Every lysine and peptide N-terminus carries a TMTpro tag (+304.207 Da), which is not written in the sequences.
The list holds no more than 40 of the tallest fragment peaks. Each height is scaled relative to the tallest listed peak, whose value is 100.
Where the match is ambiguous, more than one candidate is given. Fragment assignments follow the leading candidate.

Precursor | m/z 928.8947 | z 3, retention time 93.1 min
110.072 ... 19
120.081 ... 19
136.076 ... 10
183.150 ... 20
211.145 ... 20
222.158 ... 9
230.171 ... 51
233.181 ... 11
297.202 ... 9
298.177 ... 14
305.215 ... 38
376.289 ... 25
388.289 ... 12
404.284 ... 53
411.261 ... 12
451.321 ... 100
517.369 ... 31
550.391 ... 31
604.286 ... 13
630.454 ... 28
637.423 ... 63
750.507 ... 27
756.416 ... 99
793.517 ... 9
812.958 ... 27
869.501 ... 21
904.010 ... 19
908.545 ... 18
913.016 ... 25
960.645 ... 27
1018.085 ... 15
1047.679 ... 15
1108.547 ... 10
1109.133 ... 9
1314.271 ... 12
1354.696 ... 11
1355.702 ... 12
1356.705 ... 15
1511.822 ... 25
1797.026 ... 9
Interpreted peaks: 451.321 -> y1 +K, 550.391 -> y2 +V, 637.423 -> y3 +S, 750.507 -> y4 +L, 960.645 -> y6 +PL, 1047.679 -> y7 +S, 404.284 -> b1 +V, 517.369 -> b2 +L, 630.454 -> b3 +I, 793.517 -> b4 +Y, 908.545 -> b5 +D, 1511.822 -> b10, 756.416 -> b10++, 812.958 -> b11++ +I, 869.501 -> b12++ +I, 913.016 -> b13++ +S, 1018.085 -> b15++ +PL, 904.010 -> b13-H2O++, 1109.133 -> b17-H2O++, 376.289 -> a1, 183.150 -> int. PL-CO, 211.145 -> int. PL, 298.177 -> int. ISP, 411.261 -> int. IISP, 120.081 -> Imm-F, 136.076 -> Imm-Y, 305.215 -> tag ion
Assignment: VLIYDRFGQDIISPLLSVK
Chance of being right: 99%
PTMs: only the fixed ones
Calculated monoisotopic mass: 2783.6446 Da
Error: +6.3 ppm
Explained intensity: 81%
Bonds covered: 13 of 18
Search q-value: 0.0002
Order not shown by the fragments: R6-D10, P14-L15

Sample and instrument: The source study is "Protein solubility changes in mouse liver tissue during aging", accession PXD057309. Sampled organism(s): Mus musculus. Proteolysis: trypsin. The mass spectrometer used was Orbitrap Exploris 480, with HCD as the fragmentation method.